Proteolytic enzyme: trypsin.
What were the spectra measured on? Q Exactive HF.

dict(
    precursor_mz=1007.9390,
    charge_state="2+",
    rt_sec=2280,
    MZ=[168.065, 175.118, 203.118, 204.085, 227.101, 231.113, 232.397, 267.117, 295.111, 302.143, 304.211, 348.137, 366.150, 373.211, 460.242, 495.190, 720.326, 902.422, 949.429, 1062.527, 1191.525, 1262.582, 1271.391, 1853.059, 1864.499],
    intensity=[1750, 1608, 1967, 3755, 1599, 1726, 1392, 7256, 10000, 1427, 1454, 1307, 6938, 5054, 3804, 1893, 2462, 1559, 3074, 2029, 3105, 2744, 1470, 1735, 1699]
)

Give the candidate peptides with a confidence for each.
M[Oxidation]FAEEEAELTQEMSPEK
Assignment confidence: confident

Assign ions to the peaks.
373.21: y3, 460.24: y4, 720.33: y6, 949.43: y8, 1062.53: y9, 1262.58: y11, 295.11: b2, 366.15: b3, 495.19: b4, 231.11: b2-CH4SO, 348.14: b3-H2O, 267.12: a2

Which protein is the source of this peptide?
Nucleotide exchange factor SIL1 (SIL1, Q9H173), residues 344 to 360.

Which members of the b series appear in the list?
b2, b3 and b4.

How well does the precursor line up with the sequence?
The calculated value is m/z 1007.9346, and the resulting error is +4.3 ppm.

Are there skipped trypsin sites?
Missed cleavages: none.